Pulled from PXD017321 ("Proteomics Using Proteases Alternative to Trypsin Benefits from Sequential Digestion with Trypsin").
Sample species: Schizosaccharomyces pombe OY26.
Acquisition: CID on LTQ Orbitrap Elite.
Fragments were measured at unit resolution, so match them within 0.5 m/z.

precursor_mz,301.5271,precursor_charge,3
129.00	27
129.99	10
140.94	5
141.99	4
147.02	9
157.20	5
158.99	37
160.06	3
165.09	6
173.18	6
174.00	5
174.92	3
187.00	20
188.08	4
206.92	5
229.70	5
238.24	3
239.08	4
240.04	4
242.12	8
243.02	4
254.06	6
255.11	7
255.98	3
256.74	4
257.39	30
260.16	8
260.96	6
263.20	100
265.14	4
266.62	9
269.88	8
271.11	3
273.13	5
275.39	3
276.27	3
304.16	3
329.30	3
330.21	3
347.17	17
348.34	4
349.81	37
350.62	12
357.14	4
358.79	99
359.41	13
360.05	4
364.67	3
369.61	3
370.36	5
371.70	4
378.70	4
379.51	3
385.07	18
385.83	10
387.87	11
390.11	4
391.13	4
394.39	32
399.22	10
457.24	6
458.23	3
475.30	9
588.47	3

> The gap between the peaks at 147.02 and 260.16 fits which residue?
They sit 113.14 apart, and that matches leucine or isoleucine (L/I) (residue mass 113.08).

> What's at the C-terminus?
Lysine, written K.

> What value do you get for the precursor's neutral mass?
Neutral mass = 3 × (m/z − 1.00728) = 901.559 Da.

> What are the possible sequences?
DALKKSLK
Estimated probability: 99%

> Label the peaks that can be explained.
129.00 y1-H2O, 147.02 y1, 158.99 a2, 187.00 b2, 260.16 y2, 263.20 y7^3+, 347.17 y3, 349.81 y6-H2O^2+, 358.79 y6^2+, 394.39 y7^2+, 475.30 y4

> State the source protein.
Threonine dehydratase, mitochondrial (SPBC1677.03c, O94634), residues 302 to 309.

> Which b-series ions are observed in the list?
b2.

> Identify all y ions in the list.
y1, y2, y3, y4, y6 and y7.